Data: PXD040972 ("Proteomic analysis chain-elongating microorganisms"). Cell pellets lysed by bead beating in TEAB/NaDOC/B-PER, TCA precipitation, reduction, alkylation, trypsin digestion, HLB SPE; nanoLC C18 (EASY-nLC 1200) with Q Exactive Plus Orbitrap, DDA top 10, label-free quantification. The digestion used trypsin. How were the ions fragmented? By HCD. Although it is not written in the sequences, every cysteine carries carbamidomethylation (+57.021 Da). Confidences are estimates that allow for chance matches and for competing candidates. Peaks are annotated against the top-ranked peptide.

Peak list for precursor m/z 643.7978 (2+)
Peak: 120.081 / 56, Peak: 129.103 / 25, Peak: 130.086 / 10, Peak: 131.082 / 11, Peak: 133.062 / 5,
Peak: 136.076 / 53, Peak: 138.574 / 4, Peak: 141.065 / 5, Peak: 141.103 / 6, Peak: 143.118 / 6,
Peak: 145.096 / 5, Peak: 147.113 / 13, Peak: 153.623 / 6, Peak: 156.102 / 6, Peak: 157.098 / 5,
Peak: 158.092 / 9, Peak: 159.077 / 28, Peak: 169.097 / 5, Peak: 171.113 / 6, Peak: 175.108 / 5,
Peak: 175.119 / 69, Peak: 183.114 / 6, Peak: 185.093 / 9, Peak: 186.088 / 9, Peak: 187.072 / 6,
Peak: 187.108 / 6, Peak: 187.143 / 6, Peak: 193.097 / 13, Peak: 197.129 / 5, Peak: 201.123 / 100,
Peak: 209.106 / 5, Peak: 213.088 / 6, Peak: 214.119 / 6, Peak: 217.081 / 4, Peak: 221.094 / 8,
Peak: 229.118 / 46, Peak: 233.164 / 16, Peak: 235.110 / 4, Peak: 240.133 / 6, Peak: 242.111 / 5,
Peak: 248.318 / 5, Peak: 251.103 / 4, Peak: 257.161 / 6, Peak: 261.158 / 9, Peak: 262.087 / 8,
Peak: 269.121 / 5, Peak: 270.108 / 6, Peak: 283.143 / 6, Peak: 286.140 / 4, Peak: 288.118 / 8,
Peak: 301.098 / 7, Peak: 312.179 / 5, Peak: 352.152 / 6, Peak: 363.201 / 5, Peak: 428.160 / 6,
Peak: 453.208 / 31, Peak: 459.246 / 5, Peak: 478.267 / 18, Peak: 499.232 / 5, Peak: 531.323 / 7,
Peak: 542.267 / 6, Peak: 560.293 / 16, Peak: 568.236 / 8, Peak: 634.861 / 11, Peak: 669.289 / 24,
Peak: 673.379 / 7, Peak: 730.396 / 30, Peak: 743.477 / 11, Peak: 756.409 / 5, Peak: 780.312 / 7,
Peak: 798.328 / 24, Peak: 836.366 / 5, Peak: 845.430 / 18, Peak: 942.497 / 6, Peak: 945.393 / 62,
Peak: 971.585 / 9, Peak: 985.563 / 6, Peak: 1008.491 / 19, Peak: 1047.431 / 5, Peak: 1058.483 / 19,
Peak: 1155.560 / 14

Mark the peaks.
y1 at 175.12 | y3 at 453.21 | y4 at 568.24 | y5 at 669.29 | y6 at 798.33 | y7 at 945.39 | y8 at 1058.48 | b2 at 229.12 | y1-NH3 at 158.09 | y6-H2O at 780.31 | a2 at 201.12 | TD internal at 217.08 | IF-CO internal at 233.16 | IF internal at 261.16 | imm F at 120.08 | imm Y at 136.08

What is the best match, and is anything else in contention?
DIIFETDYDR
Estimated confidence: high, 99%

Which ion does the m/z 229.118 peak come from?
The ion observed at m/z 229.118 is b2. It represents the first 2 residues (DI), charge 1+.

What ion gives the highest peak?
m/z 201.123 represents a2, namely the first 2 residues (DI), charge 1+, minus CO.